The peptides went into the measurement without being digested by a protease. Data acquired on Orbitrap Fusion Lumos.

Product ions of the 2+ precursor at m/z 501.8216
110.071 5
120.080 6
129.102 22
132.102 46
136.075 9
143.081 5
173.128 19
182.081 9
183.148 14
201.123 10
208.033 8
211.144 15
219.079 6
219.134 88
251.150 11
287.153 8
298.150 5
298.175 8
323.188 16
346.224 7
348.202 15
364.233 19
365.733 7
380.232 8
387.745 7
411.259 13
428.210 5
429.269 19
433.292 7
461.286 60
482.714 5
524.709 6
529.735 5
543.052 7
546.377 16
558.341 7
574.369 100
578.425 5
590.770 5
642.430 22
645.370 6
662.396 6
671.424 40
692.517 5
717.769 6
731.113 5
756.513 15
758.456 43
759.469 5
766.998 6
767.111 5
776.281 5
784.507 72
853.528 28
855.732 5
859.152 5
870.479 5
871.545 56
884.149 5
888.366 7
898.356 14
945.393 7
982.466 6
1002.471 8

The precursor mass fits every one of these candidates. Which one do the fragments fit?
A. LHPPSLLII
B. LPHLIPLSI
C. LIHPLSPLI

B; LPHLIPLSI.

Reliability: 0.99
Assignments:
132.102,y1+ +I
219.134,y2+ +S
429.269,y4+ +PL
211.144,b2+ +LP
348.202,b3+ +H
461.286,b4+ +L
574.369,b5+ +I
671.424,b6+ +P
784.507,b7+ +L
871.545,b8+ +S
201.123,y2-H2O+
411.259,y4-H2O+
387.745,y7-H2O++
853.528,b8-H2O+
183.148,a2+
433.292,a4+
546.377,a5+
756.513,a7+
251.150,int HL
298.175,int PLS
364.233,int HLI
558.341,int PHLIP
110.071,immonium H